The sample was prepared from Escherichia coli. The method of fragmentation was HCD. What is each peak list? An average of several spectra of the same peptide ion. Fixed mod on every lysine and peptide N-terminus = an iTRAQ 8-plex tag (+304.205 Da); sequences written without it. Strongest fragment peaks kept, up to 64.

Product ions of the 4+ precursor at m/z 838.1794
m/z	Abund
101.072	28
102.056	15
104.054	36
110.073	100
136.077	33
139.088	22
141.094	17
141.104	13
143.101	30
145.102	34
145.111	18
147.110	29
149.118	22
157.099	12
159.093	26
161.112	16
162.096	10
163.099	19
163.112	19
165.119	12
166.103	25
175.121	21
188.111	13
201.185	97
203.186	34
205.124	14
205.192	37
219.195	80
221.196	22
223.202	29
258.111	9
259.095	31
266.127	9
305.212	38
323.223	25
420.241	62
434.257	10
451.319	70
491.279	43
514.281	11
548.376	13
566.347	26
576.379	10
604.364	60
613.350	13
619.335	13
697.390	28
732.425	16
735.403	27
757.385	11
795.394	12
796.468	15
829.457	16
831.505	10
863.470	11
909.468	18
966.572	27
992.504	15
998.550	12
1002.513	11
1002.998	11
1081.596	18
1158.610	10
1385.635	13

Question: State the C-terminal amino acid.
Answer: Lysine, K.

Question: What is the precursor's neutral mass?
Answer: (m/z − 1.00728) × 4 = 3348.688 Da.

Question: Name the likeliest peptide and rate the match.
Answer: {"DALMQEYDDKWHQDGLVMDK": "99%"}

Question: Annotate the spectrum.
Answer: 101.072 -> imm. Q; 102.056 -> imm. E; 104.054 -> imm. M; 110.073 -> imm. H; 136.077 -> imm. Y; 159.093 -> imm. W; 258.111 -> internal QE; 266.127 -> internal HQ; 305.212 -> intact tag; 420.241 -> b1; 451.319 -> y1; 491.279 -> b2; 566.347 -> y2; 576.379 -> a3; 604.364 -> b3; 697.390 -> y3; 735.403 -> b4; 795.394 -> b14 3+; 796.468 -> y4; 863.470 -> b5; 909.468 -> b10 2+; 966.572 -> y6; 992.504 -> b6; 1002.513 -> b11 2+; 1002.998 -> b11 2+ M+1; 1081.596 -> y7; 1385.635 -> b9

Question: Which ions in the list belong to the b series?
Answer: b1, b2, b3, b4, b5, b6, b9, b10, b11 and b14.